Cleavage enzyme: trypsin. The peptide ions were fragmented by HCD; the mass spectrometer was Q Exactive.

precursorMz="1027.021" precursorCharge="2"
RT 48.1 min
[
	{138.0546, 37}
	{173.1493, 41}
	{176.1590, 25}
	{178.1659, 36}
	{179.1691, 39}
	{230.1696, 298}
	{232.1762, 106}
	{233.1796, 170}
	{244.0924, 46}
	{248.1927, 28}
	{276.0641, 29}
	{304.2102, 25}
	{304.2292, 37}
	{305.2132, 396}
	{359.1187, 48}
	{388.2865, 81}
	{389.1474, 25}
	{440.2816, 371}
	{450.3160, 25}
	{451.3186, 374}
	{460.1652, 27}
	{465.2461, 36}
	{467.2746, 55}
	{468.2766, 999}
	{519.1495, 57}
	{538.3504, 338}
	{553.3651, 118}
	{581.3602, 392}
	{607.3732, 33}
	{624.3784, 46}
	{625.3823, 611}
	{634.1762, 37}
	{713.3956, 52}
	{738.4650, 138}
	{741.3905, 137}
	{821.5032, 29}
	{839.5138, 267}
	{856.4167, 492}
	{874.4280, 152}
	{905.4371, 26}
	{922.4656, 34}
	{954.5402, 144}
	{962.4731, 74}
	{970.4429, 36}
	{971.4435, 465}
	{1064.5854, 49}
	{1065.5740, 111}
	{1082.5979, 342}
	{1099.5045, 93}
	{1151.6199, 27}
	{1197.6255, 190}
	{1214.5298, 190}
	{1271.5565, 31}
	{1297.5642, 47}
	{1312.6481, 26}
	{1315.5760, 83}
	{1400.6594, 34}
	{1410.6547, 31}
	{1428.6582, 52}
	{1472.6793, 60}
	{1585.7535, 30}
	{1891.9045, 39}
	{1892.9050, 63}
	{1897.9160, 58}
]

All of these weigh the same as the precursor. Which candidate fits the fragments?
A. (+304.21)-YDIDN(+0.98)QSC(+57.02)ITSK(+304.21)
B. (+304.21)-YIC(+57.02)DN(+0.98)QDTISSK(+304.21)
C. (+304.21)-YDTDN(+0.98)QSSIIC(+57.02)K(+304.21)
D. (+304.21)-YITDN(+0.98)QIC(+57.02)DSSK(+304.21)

Selected: B, (+304.21)-YIC(+57.02)DN(+0.98)QDTISSK(+304.21). Per candidate, the matched b and y ions number 4 for A, 20 for B, 3 for C and 8 for D.

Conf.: high, 99%
Fragment annotation: 244.09 int(N(+0.98)Q), 276.06 int(C(+57.02)D), 305.21 tag ion, 359.12 int(DN(+0.98)Q), 389.15 int(IC(+57.02)D), 440.28 a1, 451.32 y1, 460.17 int(N(+0.98)QDT), 468.28 b1, 519.15 int(C(+57.02)DN(+0.98)Q), 538.35 y2, 553.37 a2, 581.36 b2, 607.37 y3-H2O, 625.38 y3, 713.40 a3, 738.47 y4, 741.39 b3, 821.50 y5-H2O, 839.51 y5, 856.42 b4, 954.54 y6, 971.44 b5, 1064.59 y7-H2O, 1065.57 y7-NH3, 1082.60 y7, 1099.50 b6, 1197.63 y8, 1214.53 b7, 1297.56 b8-H2O, 1312.65 y9, 1315.58 b8, 1400.66 a9, 1410.65 b9-H2O, 1428.66 b9, 1472.68 y10, 1585.75 y11